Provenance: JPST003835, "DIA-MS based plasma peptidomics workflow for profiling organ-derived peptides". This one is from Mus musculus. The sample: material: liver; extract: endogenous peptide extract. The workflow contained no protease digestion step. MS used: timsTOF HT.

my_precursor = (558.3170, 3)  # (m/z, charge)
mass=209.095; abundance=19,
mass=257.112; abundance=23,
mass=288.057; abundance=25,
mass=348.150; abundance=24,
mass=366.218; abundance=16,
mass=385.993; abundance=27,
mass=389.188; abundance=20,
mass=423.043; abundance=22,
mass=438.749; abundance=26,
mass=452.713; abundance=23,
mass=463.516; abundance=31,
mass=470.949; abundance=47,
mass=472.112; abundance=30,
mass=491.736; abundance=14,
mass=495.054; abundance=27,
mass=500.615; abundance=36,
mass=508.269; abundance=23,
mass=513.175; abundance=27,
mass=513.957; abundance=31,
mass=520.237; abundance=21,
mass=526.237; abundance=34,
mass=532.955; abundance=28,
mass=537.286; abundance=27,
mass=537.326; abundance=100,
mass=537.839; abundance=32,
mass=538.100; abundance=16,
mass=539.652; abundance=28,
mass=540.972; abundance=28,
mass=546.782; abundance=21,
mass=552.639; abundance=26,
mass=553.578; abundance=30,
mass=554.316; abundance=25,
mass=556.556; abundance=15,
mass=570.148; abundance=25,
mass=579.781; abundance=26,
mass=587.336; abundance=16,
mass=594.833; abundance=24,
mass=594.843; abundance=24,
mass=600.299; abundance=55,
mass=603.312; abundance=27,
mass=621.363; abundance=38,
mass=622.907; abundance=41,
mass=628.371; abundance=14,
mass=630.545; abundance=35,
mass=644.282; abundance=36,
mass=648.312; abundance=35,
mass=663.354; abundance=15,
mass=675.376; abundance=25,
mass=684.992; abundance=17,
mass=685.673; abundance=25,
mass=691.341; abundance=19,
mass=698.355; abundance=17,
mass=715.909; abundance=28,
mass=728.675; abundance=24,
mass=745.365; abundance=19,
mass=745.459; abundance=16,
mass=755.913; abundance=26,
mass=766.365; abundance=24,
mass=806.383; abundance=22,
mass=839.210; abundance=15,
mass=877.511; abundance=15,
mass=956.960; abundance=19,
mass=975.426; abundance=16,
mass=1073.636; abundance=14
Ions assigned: 508.27 -> y4; 621.36 -> y5; 877.51 -> y7; 1073.64 -> y9; 537.33 -> y9²⁺; 594.83 -> y10²⁺; 715.91 -> y12²⁺; 600.30 -> b5; 552.64 -> precursor-NH3³⁺
Suggested sequence: NKELDPVQKLFVDK 90%
Elemental formula: C76H125N19O23
Precursor error: +5.7 ppm
Share of listed intensity explained: 19%
Bond coverage: 6 of 13
Measured neutral mass: 1671.929 Da
Order not fixed by the main ion series: N1-K2, E3-L4, P6-V7, Q8-K9, F11-K14